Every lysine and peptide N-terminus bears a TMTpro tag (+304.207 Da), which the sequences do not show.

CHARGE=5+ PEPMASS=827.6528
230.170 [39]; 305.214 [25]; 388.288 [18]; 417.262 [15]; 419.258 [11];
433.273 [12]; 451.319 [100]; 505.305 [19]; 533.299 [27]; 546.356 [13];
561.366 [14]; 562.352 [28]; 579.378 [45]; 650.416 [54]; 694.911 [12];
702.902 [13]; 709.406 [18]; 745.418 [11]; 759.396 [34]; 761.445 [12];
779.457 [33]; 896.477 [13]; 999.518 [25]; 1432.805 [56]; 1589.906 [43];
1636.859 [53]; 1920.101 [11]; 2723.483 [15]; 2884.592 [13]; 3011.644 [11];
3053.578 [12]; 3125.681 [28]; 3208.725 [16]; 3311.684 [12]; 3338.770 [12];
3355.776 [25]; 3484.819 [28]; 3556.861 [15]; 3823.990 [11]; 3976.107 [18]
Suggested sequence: TSLARPVAEKEEGEKESEAGNTEEAQK
Reliability: 0.90
Monoisotopic mass: 4133.2234 Da
Error: +1.0 ppm
Matched intensity: 47%
Backbone bonds with an ion: 8 of 26
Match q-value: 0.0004
Taxon: Mus musculus
Precursor neutral mass: 4133.228 Da
Order not shown by the fragments: T1-R5, P6-E12, G13-G20, T22-E23
Peak annotations:
ion	m/z
y(1)	451.319
y(2)	579.378
y(3)	650.416
y(4)	779.457
b(5)++	417.262
b(12)	1920.101
b(20)	3011.644
b(21)	3125.681
b(23)	3355.776
b(24)	3484.819
y(2)-H2O	561.366
y(2)-NH3	562.352
y(4)-H2O	761.445
b(22)-H2O	3208.725
b(23)-NH3	3338.770
intact tag	305.214

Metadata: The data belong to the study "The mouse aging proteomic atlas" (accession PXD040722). Source species: Mus musculus. The sample: strain: C57BL/6J; genotype: wild type; mixed in run: ages 6, 15, 24 and 30 months. The proteins underwent trypsin digestion. Instrument: Orbitrap Fusion Lumos.